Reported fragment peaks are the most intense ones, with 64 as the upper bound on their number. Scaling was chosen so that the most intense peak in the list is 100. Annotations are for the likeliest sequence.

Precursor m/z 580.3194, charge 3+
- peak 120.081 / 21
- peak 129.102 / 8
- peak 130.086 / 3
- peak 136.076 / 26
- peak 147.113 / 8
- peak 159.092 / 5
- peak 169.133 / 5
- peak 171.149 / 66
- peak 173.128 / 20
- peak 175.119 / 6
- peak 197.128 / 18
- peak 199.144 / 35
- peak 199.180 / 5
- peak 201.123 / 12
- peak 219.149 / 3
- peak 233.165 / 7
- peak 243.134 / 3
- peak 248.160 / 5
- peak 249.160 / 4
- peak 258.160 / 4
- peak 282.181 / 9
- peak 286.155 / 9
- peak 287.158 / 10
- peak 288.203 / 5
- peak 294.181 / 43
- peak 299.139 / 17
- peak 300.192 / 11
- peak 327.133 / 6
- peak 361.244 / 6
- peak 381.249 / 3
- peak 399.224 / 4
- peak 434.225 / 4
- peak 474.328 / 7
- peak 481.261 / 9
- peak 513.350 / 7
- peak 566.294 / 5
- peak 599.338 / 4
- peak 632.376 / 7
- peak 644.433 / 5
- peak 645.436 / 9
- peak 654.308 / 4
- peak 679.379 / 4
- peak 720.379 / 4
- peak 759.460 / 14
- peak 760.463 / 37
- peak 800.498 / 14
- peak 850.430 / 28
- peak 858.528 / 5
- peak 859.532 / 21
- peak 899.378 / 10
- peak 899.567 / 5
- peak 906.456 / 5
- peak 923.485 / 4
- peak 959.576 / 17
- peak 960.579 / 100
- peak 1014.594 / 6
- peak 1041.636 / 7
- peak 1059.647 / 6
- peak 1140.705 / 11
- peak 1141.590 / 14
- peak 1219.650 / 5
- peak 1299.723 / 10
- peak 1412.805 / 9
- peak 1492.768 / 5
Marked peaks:
ion	m/z
y1+	175.119
y4+	513.350
y7+	800.498
y8+	899.567
y9+	1014.594
y12+	1299.723
y13+	1412.805
b2+	327.133
a2+	299.139
imm. Y	136.076
Rank 1: YYIGDIDVSTVPLKR
Confidence: 90%
Mods: none
Molecular formula: C80H127N19O24
Error: +3.6 ppm
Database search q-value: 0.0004
Observed mass: 1737.936 Da
Order taken from the database: G4-I6, S9-V11, P12-K14

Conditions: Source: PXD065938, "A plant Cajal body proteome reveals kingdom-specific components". The sample was sourced from Nicotiana benthamiana. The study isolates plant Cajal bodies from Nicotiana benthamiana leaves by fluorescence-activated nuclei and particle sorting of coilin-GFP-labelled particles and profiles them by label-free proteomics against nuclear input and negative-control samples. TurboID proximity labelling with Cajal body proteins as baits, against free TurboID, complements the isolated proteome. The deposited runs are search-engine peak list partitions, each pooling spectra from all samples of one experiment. Peptides were generated by digestion with trypsin. These are deconvoluted peaks, so an ion of higher charge, the precursor included, can appear at its 1+ m/z.